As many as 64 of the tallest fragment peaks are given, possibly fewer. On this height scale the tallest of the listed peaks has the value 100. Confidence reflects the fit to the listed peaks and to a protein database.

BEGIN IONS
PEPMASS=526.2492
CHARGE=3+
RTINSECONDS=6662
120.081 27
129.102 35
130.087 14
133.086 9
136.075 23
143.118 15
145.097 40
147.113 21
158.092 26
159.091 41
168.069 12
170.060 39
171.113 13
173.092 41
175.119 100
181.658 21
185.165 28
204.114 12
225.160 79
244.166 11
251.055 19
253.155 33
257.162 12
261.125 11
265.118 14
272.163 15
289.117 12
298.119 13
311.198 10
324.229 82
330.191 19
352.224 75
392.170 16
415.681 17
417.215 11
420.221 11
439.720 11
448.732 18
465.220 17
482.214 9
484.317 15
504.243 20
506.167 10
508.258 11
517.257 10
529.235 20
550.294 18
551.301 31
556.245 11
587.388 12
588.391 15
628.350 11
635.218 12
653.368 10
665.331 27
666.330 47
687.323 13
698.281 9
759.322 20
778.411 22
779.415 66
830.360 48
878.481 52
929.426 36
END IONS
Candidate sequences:
1) WQYGIVATEHGC[Carbamidomethyl]R: secure, 99%
PTMs: carbamidomethylation on C12; Chemical formula: C69H101N21O20S; Monoisotopic mass: 1575.7252 Da; Explained intensity: 26%; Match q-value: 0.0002; Source protein: Conserved protein (Rv2778c, I6Y1P2); Residues: 96-108; Taxon: Mycobacterium tuberculosis; Measured neutral mass: 1575.726 Da; Order not shown by the fragments: W1-I5, T8-E9, G11-C12
Peak annotations: 136.075 Y immonium | 158.092 y1-NH3 | 159.091 W immonium | 175.119 y1 | 265.118 y4++ | 272.163 int(VAT) | 298.119 b2-NH3 | 392.170 y3 | 415.681 y7++ | 465.220 y8++ | 529.235 y4 | 687.323 y12-NH3++ | 759.322 y6 | 830.360 y7 | 929.426 y8

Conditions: In terms of species, the sample is from Mycobacterium tuberculosis H37Rv. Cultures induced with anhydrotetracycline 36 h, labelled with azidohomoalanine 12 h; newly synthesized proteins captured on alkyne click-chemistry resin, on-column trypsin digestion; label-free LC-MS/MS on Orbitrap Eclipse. Proteins were cut into peptides with trypsin. MS instrument: Orbitrap Eclipse.